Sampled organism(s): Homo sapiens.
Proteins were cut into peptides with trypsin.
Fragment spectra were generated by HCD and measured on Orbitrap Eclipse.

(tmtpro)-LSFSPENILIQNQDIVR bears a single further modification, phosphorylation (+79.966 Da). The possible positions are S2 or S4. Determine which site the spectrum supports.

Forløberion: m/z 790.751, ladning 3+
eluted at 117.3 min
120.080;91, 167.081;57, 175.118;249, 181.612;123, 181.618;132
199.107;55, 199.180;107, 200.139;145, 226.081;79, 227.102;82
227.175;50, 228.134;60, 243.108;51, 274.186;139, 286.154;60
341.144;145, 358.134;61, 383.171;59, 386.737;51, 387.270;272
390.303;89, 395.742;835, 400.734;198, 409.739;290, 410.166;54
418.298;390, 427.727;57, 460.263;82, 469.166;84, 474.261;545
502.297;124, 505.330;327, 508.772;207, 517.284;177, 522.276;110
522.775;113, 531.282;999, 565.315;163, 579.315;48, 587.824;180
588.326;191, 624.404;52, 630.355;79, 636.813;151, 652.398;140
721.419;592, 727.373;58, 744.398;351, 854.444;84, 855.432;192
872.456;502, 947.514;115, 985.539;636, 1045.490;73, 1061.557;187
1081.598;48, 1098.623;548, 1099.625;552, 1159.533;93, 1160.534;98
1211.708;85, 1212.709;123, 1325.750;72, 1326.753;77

S4 is the site: (tmtpro)-LSFS(ph)PENILIQNQDIVR. With the modification on S4 there is a fit to b2 at 505.330 and b3 at 652.398; with it on S2 there is not.

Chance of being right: 99%
Assignments: 985.539 = y8, 721.419 = b4-H3PO4, 1099.625 = y9 13C, 1098.623 = y9, 872.456 = y7, 418.298 = b1, 744.398 = y6, 505.330 = b2, 387.270 = y3, 175.118 = y1, 855.432 = y7-NH3, 1061.557 = b7-H3PO4, 341.144 = internal PEN, 200.139 = internal NI-CO, 652.398 = b3, 274.186 = y2, 502.297 = y4, 1212.709 = y10 13C, 947.514 = b6-H3PO4, 199.180 = internal IL-CO, 1160.534 = b7 13C, 1159.533 = b7, 120.080 = immonium F, 390.303 = a1, 1211.708 = y10, 854.444 = y7-H2O, 227.102 = internal PE, 630.355 = y5, 1326.753 = y11 13C, 1045.490 = b6, 1325.750 = y11, 358.134 = internal NQD, 228.134 = internal NI, 727.373 = y6-NH3, 427.727 = y7-H2O++, 199.107 = internal PE-CO, 624.404 = a3, 243.108 = internal QN, 227.175 = internal IL, 1081.598 = y9-NH3